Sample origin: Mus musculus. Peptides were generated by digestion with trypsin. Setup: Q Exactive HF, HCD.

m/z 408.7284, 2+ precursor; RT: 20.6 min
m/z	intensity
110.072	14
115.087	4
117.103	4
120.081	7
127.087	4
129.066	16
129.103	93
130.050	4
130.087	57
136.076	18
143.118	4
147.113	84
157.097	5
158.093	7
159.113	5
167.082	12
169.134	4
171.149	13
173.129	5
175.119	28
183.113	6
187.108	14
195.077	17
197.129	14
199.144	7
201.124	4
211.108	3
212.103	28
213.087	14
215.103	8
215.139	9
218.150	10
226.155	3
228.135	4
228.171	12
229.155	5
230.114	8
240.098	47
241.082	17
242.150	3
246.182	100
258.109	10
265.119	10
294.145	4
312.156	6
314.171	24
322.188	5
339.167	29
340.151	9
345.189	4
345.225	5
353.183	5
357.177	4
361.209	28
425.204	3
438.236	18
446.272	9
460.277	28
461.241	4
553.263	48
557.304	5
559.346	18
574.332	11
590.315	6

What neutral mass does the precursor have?
It is 815.442 Da, since (m/z − 1.00728) × 2 gives that value.

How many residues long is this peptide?
7 residues.

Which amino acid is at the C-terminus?
K (lysine).

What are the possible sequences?
QEVVDVK [very high]

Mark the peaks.
246.18: y(2); 129.10: y(1)-H2O; 147.11: y(1); 130.09: y(1)-NH3; 553.26: b(5)-H2O; 240.10: b(2)-H2O; 339.17: b(3)-H2O; 460.28: y(4); 361.21: y(3); 314.17: internal VVD; 559.35: y(5); 438.24: b(4)-H2O; 241.08: b(2)-NH3; 187.11: internal VD-CO; 171.15: internal VV-CO; 228.17: y(2)-H2O; 258.11: b(2); 340.15: b(3)-NH3; 230.11: a(2); 215.10: internal VD; 199.14: internal VV; 229.16: y(2)-NH3; 357.18: b(3)

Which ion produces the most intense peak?
That peak, m/z 246.182, is y(2): the last 2 residues (VK), charge 1+.

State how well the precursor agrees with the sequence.
Expected m/z 408.7267; deviation +4.1 ppm.